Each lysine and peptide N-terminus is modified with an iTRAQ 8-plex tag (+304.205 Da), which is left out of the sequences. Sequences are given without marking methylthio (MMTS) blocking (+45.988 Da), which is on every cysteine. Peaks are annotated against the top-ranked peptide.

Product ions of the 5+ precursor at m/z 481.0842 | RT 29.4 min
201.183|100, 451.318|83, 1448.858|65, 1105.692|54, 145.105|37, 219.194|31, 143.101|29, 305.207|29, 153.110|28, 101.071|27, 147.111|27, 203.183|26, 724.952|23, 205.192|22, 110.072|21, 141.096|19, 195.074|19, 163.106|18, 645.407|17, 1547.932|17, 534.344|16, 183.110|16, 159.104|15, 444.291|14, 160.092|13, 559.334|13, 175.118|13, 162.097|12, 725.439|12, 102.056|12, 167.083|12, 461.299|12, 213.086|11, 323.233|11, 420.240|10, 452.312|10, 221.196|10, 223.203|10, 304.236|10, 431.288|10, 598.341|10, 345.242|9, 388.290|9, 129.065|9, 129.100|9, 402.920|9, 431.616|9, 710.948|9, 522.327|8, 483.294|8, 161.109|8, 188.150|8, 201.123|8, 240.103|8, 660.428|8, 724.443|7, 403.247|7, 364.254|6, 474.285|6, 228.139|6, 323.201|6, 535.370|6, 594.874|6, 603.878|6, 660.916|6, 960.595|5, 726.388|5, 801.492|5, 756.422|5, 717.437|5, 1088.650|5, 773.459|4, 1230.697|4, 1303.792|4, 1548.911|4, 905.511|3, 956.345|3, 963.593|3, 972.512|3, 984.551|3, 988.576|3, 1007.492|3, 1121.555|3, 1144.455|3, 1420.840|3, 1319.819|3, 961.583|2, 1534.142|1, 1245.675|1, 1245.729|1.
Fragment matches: 101.071 (imm Q); 102.056 (imm E); 402.920 (b5+++); 451.318 (y1); 559.334 (b9+++); 594.874 (b5-H2O++); 598.341 (y7++); 603.878 (b5++); 660.428 (b6++); 724.952 (b7++); 1088.650 (b4-NH3); 1105.692 (b4); 1319.819 (b6); 1448.858 (b7); 1547.932 (b8)
Proposed peptide: RKPDTIEVQQM(ox)K
Certainty: fairly confident, 95%
Modifications: oxidation on M11; Elemental formula: C83[13C]21H181N28[15N]3O30S; Theoretical neutral mass: 2400.3927 Da; Precursor mass error: -3.4 ppm

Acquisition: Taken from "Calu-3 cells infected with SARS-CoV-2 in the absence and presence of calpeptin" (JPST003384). Taxonomy: Homo sapiens. Sample details: strain: Calu-3; material: cells. The enzyme used for digestion was trypsin. Acquisition instrument: TripleTOF 5600.